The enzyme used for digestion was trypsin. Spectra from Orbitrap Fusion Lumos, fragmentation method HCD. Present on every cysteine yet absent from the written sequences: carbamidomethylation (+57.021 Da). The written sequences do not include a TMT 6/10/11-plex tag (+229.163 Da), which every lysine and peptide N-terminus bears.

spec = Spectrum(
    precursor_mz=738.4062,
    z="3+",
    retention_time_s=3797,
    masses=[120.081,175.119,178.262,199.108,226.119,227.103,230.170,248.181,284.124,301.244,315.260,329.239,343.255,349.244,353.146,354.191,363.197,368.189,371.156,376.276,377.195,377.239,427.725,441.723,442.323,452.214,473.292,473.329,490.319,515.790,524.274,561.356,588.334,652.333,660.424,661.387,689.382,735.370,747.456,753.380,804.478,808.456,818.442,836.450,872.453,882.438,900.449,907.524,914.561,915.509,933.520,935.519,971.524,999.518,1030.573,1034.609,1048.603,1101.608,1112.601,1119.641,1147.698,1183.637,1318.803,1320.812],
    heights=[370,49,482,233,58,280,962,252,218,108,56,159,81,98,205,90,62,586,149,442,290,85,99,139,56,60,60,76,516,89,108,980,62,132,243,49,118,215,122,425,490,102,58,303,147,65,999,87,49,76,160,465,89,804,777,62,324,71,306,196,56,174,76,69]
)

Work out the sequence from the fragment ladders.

The precursor, m/z 738.4062 with charge state 3+, has neutral mass 2212.197 Da.

y series, reading in from the C-terminus, initial value water plus a proton (19.018):
y1 376.276: +357.258 = K(+229.16)
y2 490.319: +114.043 = N
y3 561.356: +71.037 = A
y4 660.424: +99.068 = V
y5 747.456: +87.032 = S
y6 804.478: +57.022 = G
y7 933.520: +129.042 = E
y8 1030.573: +97.053 = P
y9 1101.608: +71.035 = A
Gap from the last y ion to MH+: 1111.60 = a stretch of undetermined residues

We read the b series from the N-terminus, starting from a proton (1.007):
b1 377.239: +376.232 = F with the terminal +229.16
b2 524.274: +147.035 = M(+15.99)
b3 652.333: +128.059 = Q
b4 753.380: +101.047 = T
b5 900.449: +147.069 = F
b6 999.518: +99.069 = V
b7 1112.601: +113.083 = L/I
b8 1183.637: +71.036 = A

FM(+15.99)QTFVLAPEGSVANK matches; calculated mass 2212.197 Da. The ladders do not distinguish L from I.

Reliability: secure, 99%
Peaks accounted for:
| m/z | ion |
|---|---|
| 120.081 | imm. F |
| 199.108 | int. PE-CO |
| 227.103 | int. PE |
| 230.170 | whole tag |
| 284.124 | int. PEG |
| 349.244 | a1 |
| 371.156 | int. PEGS |
| 376.276 | y1 |
| 377.239 | b1 |
| 473.292 | y2-NH3 |
| 490.319 | y2 |
| 515.790 | y8 2+ |
| 524.274 | b2 |
| 561.356 | y3 |
| 588.334 | b3-CH4SO |
| 652.333 | b3 |
| 660.424 | y4 |
| 689.382 | b4-CH4SO |
| 735.370 | b4-H2O |
| 747.456 | y5 |
| 753.380 | b4 |
| 804.478 | y6 |
| 836.450 | b5-CH4SO |
| 872.453 | a5 |
| 882.438 | b5-H2O |
| 900.449 | b5 |
| 915.509 | y7-H2O |
| 933.520 | y7 |
| 935.519 | b6-CH4SO |
| 971.524 | a6 |
| 999.518 | b6 |
| 1030.573 | y8 |
| 1048.603 | b7-CH4SO |
| 1101.608 | y9 |
| 1112.601 | b7 |
| 1119.641 | b8-CH4SO |
| 1183.637 | b8 |